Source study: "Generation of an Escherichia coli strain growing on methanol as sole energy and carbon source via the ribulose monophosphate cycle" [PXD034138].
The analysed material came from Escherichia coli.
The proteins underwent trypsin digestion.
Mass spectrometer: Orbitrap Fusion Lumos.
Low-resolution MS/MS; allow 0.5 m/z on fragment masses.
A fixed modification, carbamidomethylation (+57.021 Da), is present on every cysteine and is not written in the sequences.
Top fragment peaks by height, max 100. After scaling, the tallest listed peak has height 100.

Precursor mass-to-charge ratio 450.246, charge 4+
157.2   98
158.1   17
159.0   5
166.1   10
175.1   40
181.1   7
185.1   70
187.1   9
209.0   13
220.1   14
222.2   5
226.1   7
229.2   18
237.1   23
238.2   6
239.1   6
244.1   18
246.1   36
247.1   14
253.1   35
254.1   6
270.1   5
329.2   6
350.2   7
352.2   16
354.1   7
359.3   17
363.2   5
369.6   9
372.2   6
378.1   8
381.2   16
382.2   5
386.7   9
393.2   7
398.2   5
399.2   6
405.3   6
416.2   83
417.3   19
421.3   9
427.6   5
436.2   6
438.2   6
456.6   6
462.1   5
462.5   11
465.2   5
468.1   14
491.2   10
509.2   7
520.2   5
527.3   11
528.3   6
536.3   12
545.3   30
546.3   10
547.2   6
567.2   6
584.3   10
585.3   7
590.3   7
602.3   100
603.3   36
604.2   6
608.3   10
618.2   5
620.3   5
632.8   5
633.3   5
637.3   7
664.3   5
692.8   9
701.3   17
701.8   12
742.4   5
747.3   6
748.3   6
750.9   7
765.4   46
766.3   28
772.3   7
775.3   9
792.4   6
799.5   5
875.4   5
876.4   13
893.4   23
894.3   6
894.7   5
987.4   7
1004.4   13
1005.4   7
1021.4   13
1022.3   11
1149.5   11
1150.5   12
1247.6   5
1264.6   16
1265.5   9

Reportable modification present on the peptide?
No.

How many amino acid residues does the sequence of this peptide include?
The peptide is 16 residues long.

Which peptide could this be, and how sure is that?
  IAIVHDKQQYGEGLAR (99%)

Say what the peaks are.
y6 602.3
a2 or y1-H2O 157.2
y4 416.2
b2 185.1
y7 765.4
y1 175.1
y6 isotope 603.3
y2 246.1
y5 545.3
y7 isotope 766.3
y8 893.4
y4 isotope 417.3
y2-NH3 229.2
y3 359.3
y12++ 701.3
y11 1264.6
y12+++ 468.1
y9 1021.4
y8-NH3 876.4
y5-H2O 527.3
y10 1149.5
y9 isotope 1022.3
y5 isotope 546.3
y6-H2O 584.3
y11 isotope 1265.5
y13++ 750.9
y8 isotope 894.3
y4-NH3 399.2
y11++ 632.8
y11-NH3 1247.6
a3 270.1
y8-H2O 875.4
y4-H2O 398.2

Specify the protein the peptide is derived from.
Leu/Ile/Val-binding protein (livJ, P0AD98), residues 164 to 179 (not unique: other genes encoding it, 1).

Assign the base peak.
Peak at m/z 602.3, assigned y6: the last 6 residues (GEGLAR), charge 1+.

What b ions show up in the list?
b2.

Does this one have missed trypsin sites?
1 found, after K7.